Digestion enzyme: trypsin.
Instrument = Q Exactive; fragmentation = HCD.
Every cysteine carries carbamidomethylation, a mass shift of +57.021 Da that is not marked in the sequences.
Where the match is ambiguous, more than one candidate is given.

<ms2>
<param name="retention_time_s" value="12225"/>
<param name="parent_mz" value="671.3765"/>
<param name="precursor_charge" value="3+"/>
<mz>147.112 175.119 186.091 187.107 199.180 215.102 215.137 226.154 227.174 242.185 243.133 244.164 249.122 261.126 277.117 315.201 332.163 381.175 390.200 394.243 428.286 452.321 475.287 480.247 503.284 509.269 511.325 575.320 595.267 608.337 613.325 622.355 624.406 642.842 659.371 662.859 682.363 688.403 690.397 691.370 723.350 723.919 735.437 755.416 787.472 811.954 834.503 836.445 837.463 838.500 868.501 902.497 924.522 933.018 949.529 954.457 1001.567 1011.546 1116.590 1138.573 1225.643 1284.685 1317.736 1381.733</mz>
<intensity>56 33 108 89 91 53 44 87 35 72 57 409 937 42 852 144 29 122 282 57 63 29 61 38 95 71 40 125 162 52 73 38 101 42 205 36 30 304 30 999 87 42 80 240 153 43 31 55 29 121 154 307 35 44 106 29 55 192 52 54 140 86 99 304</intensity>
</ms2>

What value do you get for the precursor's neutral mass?
2011.108 Da, i.e. (m/z − 1.00728) × 3.

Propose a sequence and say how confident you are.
{"FELIKPPADVDVLM(ox)IAPK": 0.99}

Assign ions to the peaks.
y1+ +K = 147.112, y2+ +P = 244.164, y3+ +A = 315.201, y4+ +I = 428.286, y5+ +M(ox) = 575.320, y6+ +L = 688.403, y7+ +V = 787.472, y7++ = 394.243, y8+ +D = 902.497, y9+ +V = 1001.567, y10+ +D = 1116.590, y12+ +PA = 1284.685, y12++ = 642.842, y13+ +P = 1381.733, y13++ = 691.370, y14++ +K = 755.416, y15++ +I = 811.954, y16++ +L = 868.501, y17++ +E = 933.018, b2+ +FE = 277.117, b3+ +L = 390.200, b4+ +I = 503.284, b9+ = 1011.546, b11+ +VD = 1225.643, b11++ = 613.325, b12++ +V = 662.859, y2-H2O+ = 226.154, y5-CH4SO+ = 511.325, y6-CH4SO+ = 624.406, y8-CH4SO+ = 838.500, y13-CH4SO+ = 1317.736, y13-CH4SO++ = 659.371, y13-H2O++ = 682.363, a2+ = 249.122, a4+ = 475.287, internal-DV-CO = 187.107, internal-LI-CO = 199.180, internal-DV = 215.102, internal-EL-CO = 215.137, internal-LI = 227.174, internal-IK = 242.185, internal-EL = 243.133, internal-LM(ox) = 261.126, internal-M(ox)IA = 332.163, internal-PPAD = 381.175, internal-LIKP = 452.321, internal-PPADV = 480.247, internal-PPADVD = 595.267

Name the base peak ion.
That peak, m/z 691.370, is y13++: the last 13 residues (PPADVDVLMIAPK), charge 2+.